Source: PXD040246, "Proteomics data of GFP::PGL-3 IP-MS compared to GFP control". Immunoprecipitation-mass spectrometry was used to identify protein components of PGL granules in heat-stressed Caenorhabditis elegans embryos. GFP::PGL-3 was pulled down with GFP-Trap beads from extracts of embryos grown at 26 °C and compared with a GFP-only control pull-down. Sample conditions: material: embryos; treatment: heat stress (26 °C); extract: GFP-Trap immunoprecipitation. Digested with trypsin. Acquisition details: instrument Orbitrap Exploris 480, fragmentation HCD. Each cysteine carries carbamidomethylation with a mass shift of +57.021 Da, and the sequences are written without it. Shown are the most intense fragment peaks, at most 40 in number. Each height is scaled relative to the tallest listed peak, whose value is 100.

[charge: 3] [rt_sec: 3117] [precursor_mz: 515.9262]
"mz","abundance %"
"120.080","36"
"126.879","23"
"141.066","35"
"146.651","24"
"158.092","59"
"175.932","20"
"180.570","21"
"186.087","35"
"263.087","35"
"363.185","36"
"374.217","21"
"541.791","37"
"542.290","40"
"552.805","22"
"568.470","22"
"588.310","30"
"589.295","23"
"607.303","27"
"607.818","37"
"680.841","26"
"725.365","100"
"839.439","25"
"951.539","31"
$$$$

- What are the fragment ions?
  y3 +QAR 374.217, y5 +VD 588.310, y6 +H 725.365, y6++ 363.185, y8 +LL 951.539, y9++ +M 541.791, y10++ +M 607.303, y11++ +F 680.841, b2 +NA 186.087, a2 158.092, int. MM 263.087, imm. F 120.080, y9++ isotope 542.290

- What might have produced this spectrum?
  #1 NAFMMLLHVDQAR (confidence 99%)

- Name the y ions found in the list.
  y3, y5, y6, y8, y9, y10 and y11.

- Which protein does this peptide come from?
  Coatomer subunit beta (copb-1, Q9TYL9), residues 193 to 205.